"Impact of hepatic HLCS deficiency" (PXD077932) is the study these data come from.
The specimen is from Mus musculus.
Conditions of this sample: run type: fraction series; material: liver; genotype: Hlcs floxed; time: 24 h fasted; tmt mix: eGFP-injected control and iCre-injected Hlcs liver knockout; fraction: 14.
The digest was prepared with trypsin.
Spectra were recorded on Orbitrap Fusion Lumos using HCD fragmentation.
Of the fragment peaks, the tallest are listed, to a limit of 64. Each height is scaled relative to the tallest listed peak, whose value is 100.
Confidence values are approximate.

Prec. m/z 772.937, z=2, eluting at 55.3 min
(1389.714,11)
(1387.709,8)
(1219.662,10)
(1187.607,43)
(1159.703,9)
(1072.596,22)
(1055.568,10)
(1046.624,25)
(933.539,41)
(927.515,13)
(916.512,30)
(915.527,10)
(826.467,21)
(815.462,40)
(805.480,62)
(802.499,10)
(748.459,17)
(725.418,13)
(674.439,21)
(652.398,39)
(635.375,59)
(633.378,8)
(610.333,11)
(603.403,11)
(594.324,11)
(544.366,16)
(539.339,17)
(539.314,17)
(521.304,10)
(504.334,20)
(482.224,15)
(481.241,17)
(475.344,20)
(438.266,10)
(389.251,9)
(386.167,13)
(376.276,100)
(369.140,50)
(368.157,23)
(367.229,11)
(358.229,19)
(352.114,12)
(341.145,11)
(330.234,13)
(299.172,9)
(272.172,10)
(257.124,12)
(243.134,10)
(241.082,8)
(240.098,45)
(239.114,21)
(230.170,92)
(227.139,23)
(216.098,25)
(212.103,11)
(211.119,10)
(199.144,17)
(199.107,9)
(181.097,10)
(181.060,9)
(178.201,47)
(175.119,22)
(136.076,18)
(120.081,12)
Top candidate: QQELIQGIC(cam)VK(tmt) - 0.99
Modified residues: carbamidomethylation on C9 and a TMT 6/10/11-plex tag on K11
Formula: C64[13C]4H118N17[15N]O20S
Monoisotopic mass: 1543.8595 Da
Share of listed intensity explained: 49%
Bond coverage: 9 of 10
Protein: Sideroflexin-2 (Sfxn2, Q925N2)
Location: 197-207
Species: Mus musculus
Observed mass: 1543.859 Da
Stretches of unproven order: none
Assigned peaks:
(1389.714,11) unknown
(1387.709,8) unknown
(1219.662,10) unknown
(1187.607,43) unknown
(1159.703,9) y8+
(1072.596,22) unknown
(1055.568,10) unknown
(1046.624,25) y7+
(933.539,41) y6+
(927.515,13) unknown
(916.512,30) y6-NH3+
(915.527,10) unknown
(826.467,21) unknown
(815.462,40) unknown
(805.480,62) y5+
(802.499,10) unknown
(748.459,17) y4+
(725.418,13) unknown
(674.439,21) unknown
(652.398,39) unknown
(635.375,59) y3+
(633.378,8) unknown
(610.333,11) unknown
(603.403,11) unknown
(594.324,11) b5-H2O+
(544.366,16) unknown
(539.339,17) unknown
(539.314,17) unknown
(521.304,10) unknown
(504.334,20) unknown
(482.224,15) b4-NH3+
(481.241,17) b4-H2O+
(475.344,20) y2+
(438.266,10) unknown
(389.251,9) unknown
(386.167,13) b3+
(376.276,100) y1+
(369.140,50) b3-NH3+
(368.157,23) b3-H2O+
(367.229,11) unknown
(358.229,19) unknown
(352.114,12) unknown
(341.145,11) unknown
(330.234,13) unknown
(299.172,9) IQG internal
(272.172,10) unknown
(257.124,12) b2+
(243.134,10) EL internal
(241.082,8) unknown
(240.098,45) b2-NH3+
(239.114,21) b2-H2O+
(230.170,92) tag ion
(227.139,23) unknown
(216.098,25) unknown
(212.103,11) unknown
(211.119,10) unknown
(199.144,17) unknown
(199.107,9) unknown
(181.097,10) unknown
(181.060,9) unknown
(178.201,47) unknown
(175.119,22) unknown
(136.076,18) unknown
(120.081,12) unknown